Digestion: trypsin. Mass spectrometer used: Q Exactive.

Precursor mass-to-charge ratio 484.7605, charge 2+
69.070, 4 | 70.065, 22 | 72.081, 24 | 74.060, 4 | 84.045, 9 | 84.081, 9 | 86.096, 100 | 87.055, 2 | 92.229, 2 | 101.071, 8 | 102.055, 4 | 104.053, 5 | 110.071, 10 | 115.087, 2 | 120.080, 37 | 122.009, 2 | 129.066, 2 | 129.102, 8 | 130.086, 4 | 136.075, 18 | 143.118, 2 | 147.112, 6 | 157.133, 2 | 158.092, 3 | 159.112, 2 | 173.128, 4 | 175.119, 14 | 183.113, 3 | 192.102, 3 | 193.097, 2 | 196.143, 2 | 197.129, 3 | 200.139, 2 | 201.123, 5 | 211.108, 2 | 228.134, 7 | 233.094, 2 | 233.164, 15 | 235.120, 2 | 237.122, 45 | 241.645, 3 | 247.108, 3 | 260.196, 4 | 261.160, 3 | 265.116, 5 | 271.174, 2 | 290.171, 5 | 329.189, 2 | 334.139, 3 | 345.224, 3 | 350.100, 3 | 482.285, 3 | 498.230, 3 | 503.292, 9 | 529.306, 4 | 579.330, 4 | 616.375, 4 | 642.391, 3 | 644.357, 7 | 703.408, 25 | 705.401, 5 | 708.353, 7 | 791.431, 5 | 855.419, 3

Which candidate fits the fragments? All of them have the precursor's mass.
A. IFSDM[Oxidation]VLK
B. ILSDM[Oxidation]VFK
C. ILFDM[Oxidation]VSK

Candidate A.

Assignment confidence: 95%
Assignments: immonium V = 72.081 | immonium K-NH3 = 84.081 | immonium L/I = 86.096 | immonium M = 104.053 | immonium F = 120.080 | y1-H2O = 129.102 | y1-NH3 = 130.086 | y1 = 147.112 | a2 = 233.164 | internal-M[Oxidation]V = 247.108 | y2 = 260.196 | b2 = 261.160 | internal-SDM[Oxidation] = 350.100 | y6-CH4SO = 644.357 | y6 = 708.353 | y7-CH4SO = 791.431 | y7 = 855.419